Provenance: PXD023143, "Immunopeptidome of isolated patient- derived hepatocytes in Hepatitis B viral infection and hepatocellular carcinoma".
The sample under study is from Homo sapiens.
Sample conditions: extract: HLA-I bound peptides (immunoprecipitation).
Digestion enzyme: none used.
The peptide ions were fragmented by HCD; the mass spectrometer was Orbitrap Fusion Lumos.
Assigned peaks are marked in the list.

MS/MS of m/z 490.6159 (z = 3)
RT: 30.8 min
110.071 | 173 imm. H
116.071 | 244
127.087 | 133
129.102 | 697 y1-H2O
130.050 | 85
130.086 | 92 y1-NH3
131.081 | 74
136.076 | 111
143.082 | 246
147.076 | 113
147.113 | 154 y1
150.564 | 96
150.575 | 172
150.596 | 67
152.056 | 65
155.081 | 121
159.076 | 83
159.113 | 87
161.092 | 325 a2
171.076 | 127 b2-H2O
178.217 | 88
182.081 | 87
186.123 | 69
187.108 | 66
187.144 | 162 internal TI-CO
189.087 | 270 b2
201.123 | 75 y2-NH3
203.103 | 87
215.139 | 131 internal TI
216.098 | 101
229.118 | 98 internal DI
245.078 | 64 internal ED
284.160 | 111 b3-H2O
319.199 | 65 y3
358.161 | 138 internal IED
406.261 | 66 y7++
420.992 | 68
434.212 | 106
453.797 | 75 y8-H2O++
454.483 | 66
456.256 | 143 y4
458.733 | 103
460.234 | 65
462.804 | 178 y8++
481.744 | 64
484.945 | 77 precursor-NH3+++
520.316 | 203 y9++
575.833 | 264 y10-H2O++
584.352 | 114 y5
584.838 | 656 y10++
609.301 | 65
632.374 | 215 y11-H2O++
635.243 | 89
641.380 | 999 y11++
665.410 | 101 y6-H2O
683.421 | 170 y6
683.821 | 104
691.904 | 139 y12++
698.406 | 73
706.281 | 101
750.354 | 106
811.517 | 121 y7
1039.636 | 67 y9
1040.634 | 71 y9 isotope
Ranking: {"STIEDIKVKHTAK": 0.99}
Molecular formula: C64H112N18O21
Theoretical neutral mass: 1468.8249 Da
Precursor error: +0.6 ppm
Bonds covered: 11 of 12
Protein match: Interferon-induced GTP-binding protein Mx2 (MX2, P20592)
Protein positions: 551-563
Precursor neutral mass: 1468.826 Da